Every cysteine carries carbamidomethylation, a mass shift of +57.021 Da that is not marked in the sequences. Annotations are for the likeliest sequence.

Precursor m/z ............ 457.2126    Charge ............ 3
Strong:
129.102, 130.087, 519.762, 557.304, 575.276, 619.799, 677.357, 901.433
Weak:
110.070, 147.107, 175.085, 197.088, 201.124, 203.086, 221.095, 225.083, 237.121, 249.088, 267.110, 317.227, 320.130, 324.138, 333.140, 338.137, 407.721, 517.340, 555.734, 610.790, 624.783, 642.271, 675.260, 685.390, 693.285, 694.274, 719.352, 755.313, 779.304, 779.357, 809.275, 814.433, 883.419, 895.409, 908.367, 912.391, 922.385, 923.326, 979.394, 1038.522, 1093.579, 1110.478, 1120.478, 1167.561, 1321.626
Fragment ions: 110.070 immonium H, 129.102 y1-H2O, 130.087 y1-NH3, 201.124 internal SL, 203.086 b2, 267.110 internal EH, 317.227 y3, 338.137 b6-H2O++, 407.721 y7++, 517.340 y5, 519.762 y9++, 555.734 b10++, 575.276 y10-H2O++, 610.790 y11-H2O++, 619.799 y11++, 675.260 b6-H2O, 677.357 y6, 693.285 b6, 814.433 y7, 1038.522 y9, 1167.561 y10
Best candidate: MAEHSHCSLGIK (high, 99%)
Elemental formula: C56H92N18O18S2
Calculated monoisotopic mass: 1368.6278 Da
Precursor error: -8.7 ppm
Intensity explained: 55%
Bond coverage: 8 of 11
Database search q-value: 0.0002
Measured neutral mass: 1368.616 Da
Order not shown by the fragments: H4-S5, S8-L9, I11-K12

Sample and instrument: Proteolytic enzyme: trypsin.